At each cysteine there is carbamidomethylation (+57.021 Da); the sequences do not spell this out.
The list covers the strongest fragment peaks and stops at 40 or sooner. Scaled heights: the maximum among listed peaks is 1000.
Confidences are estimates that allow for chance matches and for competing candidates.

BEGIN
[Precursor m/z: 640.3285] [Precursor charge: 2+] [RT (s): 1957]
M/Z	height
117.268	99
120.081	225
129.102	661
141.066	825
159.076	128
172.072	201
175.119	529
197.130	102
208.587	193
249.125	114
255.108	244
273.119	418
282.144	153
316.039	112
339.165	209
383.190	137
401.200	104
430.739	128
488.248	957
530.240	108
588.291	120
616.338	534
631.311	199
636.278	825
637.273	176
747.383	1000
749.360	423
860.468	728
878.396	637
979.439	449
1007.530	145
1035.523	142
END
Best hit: GNTFLMKPSER [0.99]
PTMs: none
Theoretical neutral mass: 1278.6391 Da
Mass error: +2.6 ppm
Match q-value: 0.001
Source protein: Methylmalonate-semialdehyde/malonate-semialdehyde dehydrogenase [acylating], mitochondrial (ALDH6A1, Q02252)
Protein's organism: Homo sapiens
Peptide ends: one end was not made by the enzyme
Order not shown by the fragments: G1-N2, P8-E10
What each peak is:
  175.119 y1
  488.248 y4
  616.338 y5
  747.383 y6
  860.468 y7
  430.739 y7 2+
  1007.530 y8
  172.072 b2
  273.119 b3
  255.108 b3-H2O
  249.125 TF internal
  120.081 F immonium

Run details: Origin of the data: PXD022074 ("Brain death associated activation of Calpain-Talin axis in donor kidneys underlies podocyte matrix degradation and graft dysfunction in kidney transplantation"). Source species: Homo sapiens. The sample: run type: fraction series; material: kidney cortex biopsy, pooled; fraction: gel slice 13. The digest was prepared with trypsin. What were the spectra measured on? Q Exactive HF.